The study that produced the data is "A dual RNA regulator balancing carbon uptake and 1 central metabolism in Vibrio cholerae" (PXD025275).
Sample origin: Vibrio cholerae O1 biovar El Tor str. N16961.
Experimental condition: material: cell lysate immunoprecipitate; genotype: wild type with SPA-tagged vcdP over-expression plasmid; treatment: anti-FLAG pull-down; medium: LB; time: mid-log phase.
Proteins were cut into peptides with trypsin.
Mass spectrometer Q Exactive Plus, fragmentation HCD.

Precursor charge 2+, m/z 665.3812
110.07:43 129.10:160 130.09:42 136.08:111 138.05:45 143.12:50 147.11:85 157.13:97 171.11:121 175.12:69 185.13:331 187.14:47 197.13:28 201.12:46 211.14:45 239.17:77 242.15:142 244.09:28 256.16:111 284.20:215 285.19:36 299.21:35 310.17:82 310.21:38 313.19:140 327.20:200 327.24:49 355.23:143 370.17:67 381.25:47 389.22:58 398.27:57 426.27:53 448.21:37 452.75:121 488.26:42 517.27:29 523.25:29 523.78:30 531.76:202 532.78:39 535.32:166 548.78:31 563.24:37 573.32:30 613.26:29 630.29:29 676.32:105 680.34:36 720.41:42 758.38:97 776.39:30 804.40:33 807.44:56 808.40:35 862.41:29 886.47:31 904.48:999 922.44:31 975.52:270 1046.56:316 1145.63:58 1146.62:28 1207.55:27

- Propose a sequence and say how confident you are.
  LAVAAPSANPYKK
Match probability: 99%

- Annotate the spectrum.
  {"904.48": "y8", "185.13": "b2", "1046.56": "y10", "975.52": "y9", "284.20": "b3", "535.32": "y4", "129.10": "y1-H2O", "355.23": "b4", "242.15": "internal AVA", "313.19": "internal AVAA", "452.75": "y8²⁺", "171.11": "internal AV", "136.08": "immonium Y", "157.13": "a2", "147.11": "y1", "370.17": "internal PSAN", "389.22": "internal PYK", "1145.63": "y11", "398.27": "a5", "807.44": "y7", "426.27": "b5", "143.12": "internal AV-CO", "327.24": "a4", "130.09": "y1-NH3", "488.26": "y9²⁺", "720.41": "y6", "886.47": "y8-H2O", "523.78": "y10²⁺", "573.32": "y11²⁺", "630.29": "internal PSANPY"}

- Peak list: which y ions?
  y1, y4, y6, y7, y8, y9, y10 and y11.

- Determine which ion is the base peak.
  m/z 904.48 = y8; the last 8 residues (PSANPYKK), charge 1+.

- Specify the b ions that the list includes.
  b2, b3, b4 and b5.